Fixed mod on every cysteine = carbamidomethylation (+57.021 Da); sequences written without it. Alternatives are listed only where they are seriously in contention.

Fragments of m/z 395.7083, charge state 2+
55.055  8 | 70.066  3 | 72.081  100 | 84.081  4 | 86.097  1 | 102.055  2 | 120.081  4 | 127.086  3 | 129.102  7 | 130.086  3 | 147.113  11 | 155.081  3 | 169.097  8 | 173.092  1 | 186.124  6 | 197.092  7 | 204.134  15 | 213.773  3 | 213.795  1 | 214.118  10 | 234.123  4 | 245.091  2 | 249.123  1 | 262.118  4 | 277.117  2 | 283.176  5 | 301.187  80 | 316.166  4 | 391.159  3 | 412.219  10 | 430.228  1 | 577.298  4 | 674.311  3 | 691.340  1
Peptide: VNFEPGK (99%)
Molecular formula: C36H55N9O11
Error: -0.1 ppm
Explained intensity: 91%
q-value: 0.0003
Observed mass: 789.402 Da
Order not fixed by the main ion series: none
Peaks accounted for:
55.055  8 <unknown> | 70.066  3 <imm(P)> | 72.081  100 <imm(V)> | 84.081  4 <imm(K-17)> | 86.097  1 <unknown> | 102.055  2 <imm(E)> | 120.081  4 <imm(F)> | 127.086  3 <int. PG-28> | 129.102  7 <y1-18> | 130.086  3 <y1-17> | 147.113  11 <y1> | 155.081  3 <int. PG> | 169.097  8 <unknown> | 173.092  1 <unknown> | 186.124  6 <a2> | 197.092  7 <b2-17> | 204.134  15 <y2> | 213.773  3 <unknown> | 213.795  1 <unknown> | 214.118  10 <b2> | 234.123  4 <int. NF-28> | 245.091  2 <unknown> | 249.123  1 <int. FE-28> | 262.118  4 <int. NF> | 277.117  2 <int. FE> | 283.176  5 <y3-18> | 301.187  80 <y3> | 316.166  4 <unknown> | 391.159  3 <int. NFE> | 412.219  10 <y4-18> | 430.228  1 <y4> | 577.298  4 <y5> | 674.311  3 <y6-17> | 691.340  1 <y6>

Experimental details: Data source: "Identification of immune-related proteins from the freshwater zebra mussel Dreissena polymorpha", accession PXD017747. This one is from Dreissena polymorpha. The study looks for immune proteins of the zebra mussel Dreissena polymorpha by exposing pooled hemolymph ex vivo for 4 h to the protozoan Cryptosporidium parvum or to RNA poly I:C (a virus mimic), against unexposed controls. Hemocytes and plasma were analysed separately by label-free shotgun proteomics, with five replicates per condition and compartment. The digestion used trypsin. Instrument used: Q Exactive HF.